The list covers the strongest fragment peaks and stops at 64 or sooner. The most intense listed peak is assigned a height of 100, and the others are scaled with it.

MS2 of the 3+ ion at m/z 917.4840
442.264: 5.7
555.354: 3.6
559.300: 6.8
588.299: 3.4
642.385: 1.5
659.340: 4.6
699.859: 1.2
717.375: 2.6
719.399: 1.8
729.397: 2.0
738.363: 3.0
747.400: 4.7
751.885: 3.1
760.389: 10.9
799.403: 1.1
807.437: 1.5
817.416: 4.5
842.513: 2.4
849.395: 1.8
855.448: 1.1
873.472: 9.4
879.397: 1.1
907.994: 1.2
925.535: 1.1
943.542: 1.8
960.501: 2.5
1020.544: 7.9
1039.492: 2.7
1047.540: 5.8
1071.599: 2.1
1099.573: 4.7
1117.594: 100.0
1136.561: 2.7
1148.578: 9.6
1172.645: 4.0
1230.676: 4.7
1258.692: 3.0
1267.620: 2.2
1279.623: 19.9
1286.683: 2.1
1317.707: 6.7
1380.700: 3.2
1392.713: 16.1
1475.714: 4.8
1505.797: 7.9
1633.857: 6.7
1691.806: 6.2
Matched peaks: [(588.30, "y6"), (659.34, "y7"), (760.39, "y8"), (873.47, "y9"), (1020.54, "y10"), (1117.59, "y11"), (559.30, "y11(2+)"), (1230.68, "y12"), (1317.71, "y13"), (442.26, "b4"), (555.35, "b5"), (642.39, "b6"), (842.51, "b8"), (943.54, "b9"), (1071.60, "b10"), (1172.65, "b11"), (1286.68, "b12"), (717.38, "b13(2+)"), (1633.86, "b15"), (817.42, "b15(2+)"), (855.45, "y9-H2O"), (1099.57, "y11-H2O"), (1267.62, "y24-NH3(2+)"), (925.54, "b9-H2O"), (751.89, "b14-H2O(2+)")]
Possible identities:
  AKIELSSLTQTNM(ox)SLPFITATADGPK 99%
PTMs: oxidation on M13
Elemental formula: C120H200N30O41S
Theoretical neutral mass: 2749.4208 Da
Error: +3.4 ppm
Matched intensity: 66%
Backbone bonds with an ion: 16 of 25
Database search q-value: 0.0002
Observed mass: 2749.430 Da
Stretches of unproven order: A1-E4, S7-L8, T21-K26

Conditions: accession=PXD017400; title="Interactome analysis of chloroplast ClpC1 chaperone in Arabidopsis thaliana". Biological source: Arabidopsis thaliana. Sample details: material: rosette leaf, StrepTactin affinity eluate. Enzyme used for proteolysis: trypsin. Instrument of acquisition: Q Exactive.